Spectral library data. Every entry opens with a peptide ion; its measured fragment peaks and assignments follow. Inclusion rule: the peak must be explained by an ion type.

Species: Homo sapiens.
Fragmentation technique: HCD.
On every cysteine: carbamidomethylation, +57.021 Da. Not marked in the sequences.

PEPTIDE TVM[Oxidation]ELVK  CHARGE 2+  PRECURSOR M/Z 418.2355
129.103 / 1404 "y1-H2O"
130.087 / 757 "y1-NH3"
147.114 / 1328 "y1"
173.129 / 9999 "a2"
183.114 / 212 "b2-H2O"
201.125 / 1080 "b2"
228.172 / 214 "y2-H2O"
243.135 / 209 "int. EL"
246.182 / 926 "y2"
247.112 / 107 "int. VM[Oxidation]"
259.076 / 429 "int. M[Oxidation]E-H2O"
277.087 / 1538 "int. M[Oxidation]E"
335.711 / 167 "y6-CH4SO++"
359.266 / 785 "y3"
367.713 / 471 "y6++"
372.160 / 255 "int. M[Oxidation]EL-H2O"
376.157 / 212 "int. VM[Oxidation]E"
390.172 / 2204 "int. M[Oxidation]EL"
470.304 / 346 "y4-H2O"
488.310 / 636 "y4"
489.241 / 584 "int. VM[Oxidation]EL"
571.348 / 3537 "y5-CH4SO"
635.347 / 4697 "y5"
670.412 / 414 "y6-CH4SO"
734.418 / 448 "y6"
Estimated confidence: very high

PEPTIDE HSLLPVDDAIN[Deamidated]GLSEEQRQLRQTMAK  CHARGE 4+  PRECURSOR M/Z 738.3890
110.072 / 1412 "H immonium"
129.103 / 724 "y1-H2O"
130.087 / 345 "y1-NH3"
143.118 / 742 "int. GL-CO"
147.113 / 765 "y1"
169.134 / 403 "int. PV-CO"
171.114 / 493 "int. GL"
197.129 / 347 "int. PV"
201.124 / 352 "y2-NH3"
225.099 / 1209 "b2"
231.063 / 453 "int. DD"
274.664 / 1307 "b5++"
302.101 / 401 "int. DDA"
312.157 / 799 "int. PVD"
338.184 / 889 "b3"
381.711 / 305 "b7++"
423.273 / 446 "a4"
427.184 / 1650 "int. PVDD"
433.262 / 343 "b4-H2O"
439.226 / 832 "b8++"
451.268 / 5009 "b4"
498.222 / 375 "int. PVDDA"
592.315 / 963 "y15+++"
630.358 / 361 "y10++"
630.656 / 652 "y16+++"
630.992 / 869 "y16+++ isotope"
647.390 / 928 "b6"
668.352 / 920 "y17+++"
733.889 / 444 "precursor-H2O++++"
734.132 / 446 "precursor-NH3++++"
762.417 / 449 "b7"
802.918 / 547 "y13++"
834.091 / 1111 "y22+++"
877.445 / 1889 "b8"
887.969 / 2272 "y15++"
930.473 / 630 "b9-H2O"
936.970 / 1240 "y16-NH3++"
945.483 / 9999 "y16++"
948.482 / 3051 "b9"
1002.027 / 2690 "y17++"
1095.057 / 565 "y19++"
1152.567 / 789 "y20++"
Estimated confidence: very high

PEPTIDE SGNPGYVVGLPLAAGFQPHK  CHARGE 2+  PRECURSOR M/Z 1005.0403
110.072 / 2077 "H immonium"
120.082 / 597 "F immonium"
127.087 / 433 "int. PG-CO"
136.077 / 2654 "Y immonium"
155.083 / 3549 "int. PG"
183.150 / 1162 "int. LP-CO"
211.145 / 455 "int. LP"
235.121 / 3740 "int. PH"
259.106 / 439 "b3"
266.163 / 981 "y2-H2O"
284.174 / 477 "y2"
318.147 / 6337 "int. PGY"
363.217 / 1113 "y3-H2O"
381.227 / 2802 "y3"
396.154 / 2092 "b5-NH3"
413.178 / 563 "b5"
417.215 / 4182 "int. PGYV"
492.265 / 1263 "y4-NH3"
516.287 / 2169 "int. PGYVV"
558.234 / 557 "b6-H2O"
559.220 / 5683 "b6-NH3"
576.247 / 1177 "b6"
658.289 / 3654 "b7-NH3"
675.314 / 1889 "b7"
713.379 / 1262 "y6"
757.354 / 618 "b8-NH3"
774.387 / 594 "b8"
784.419 / 1062 "y7"
855.457 / 1301 "y8"
927.463 / 574 "b10-NH3"
944.484 / 1055 "b10"
1048.579 / 986 "y10-NH3"
1065.593 / 9999 "y10"
1178.665 / 954 "y11"
1235.698 / 2702 "y12"
1334.770 / 1592 "y13"
1433.843 / 586 "y14"
Estimated confidence: very high

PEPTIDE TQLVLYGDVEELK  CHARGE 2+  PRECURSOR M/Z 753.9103
101.072 / 1778 "Q immonium"
102.056 / 1251 "E immonium"
129.103 / 2407 "y1-H2O"
130.087 / 1678 "y1-NH3"
136.076 / 1858 "Y immonium"
147.114 / 2705 "y1"
185.166 / 870 "int. LV-CO"
213.089 / 732 "b2-NH3"
213.160 / 1062 "int. LV"
230.115 / 9999 "b2"
260.199 / 424 "y2"
343.199 / 5737 "b3"
414.272 / 465 "a4"
424.259 / 440 "b4-H2O"
435.193 / 369 "int. YGDV"
442.267 / 1193 "b4"
617.352 / 1116 "y5"
789.404 / 2910 "y7"
952.467 / 4108 "y8"
1065.552 / 4499 "y9"
1164.624 / 3149 "y10"
1277.698 / 2016 "y11"
Estimated confidence: very high